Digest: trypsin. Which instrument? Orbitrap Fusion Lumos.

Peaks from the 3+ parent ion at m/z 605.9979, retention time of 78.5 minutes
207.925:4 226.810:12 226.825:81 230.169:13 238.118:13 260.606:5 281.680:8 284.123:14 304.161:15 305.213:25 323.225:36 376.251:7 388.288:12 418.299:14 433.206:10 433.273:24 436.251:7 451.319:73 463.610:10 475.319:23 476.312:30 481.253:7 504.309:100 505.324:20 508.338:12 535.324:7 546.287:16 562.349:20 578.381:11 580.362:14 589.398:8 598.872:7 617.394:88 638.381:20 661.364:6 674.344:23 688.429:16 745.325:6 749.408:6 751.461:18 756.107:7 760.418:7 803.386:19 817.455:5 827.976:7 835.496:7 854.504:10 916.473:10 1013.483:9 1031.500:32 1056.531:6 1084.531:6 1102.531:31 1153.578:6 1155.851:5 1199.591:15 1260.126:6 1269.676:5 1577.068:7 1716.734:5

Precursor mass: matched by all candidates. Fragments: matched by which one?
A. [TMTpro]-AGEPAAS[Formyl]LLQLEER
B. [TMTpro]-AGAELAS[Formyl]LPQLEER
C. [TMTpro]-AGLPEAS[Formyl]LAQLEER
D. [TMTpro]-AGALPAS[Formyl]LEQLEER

The answer is D. Matched ions (b and y): 7 for A, 7 for B, 6 for C and 13 for D.

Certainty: probable
Explained peaks: 304.161 y2+ | 433.206 y3+ | 546.287 y4+ | 674.344 y5+ | 803.386 y6+ | 916.473 y7+ | 1031.500 y8+ | 1102.531 y9+ | 1199.591 y10+ | 376.251 b1+ | 433.273 b2+ | 504.309 b3+ | 617.394 b4+ | 1013.483 y8-H2O+ | 1084.531 y9-H2O+ | 476.312 a3+ | 589.398 a4+ | 284.123 int PAS[Formyl] | 305.213 tag ion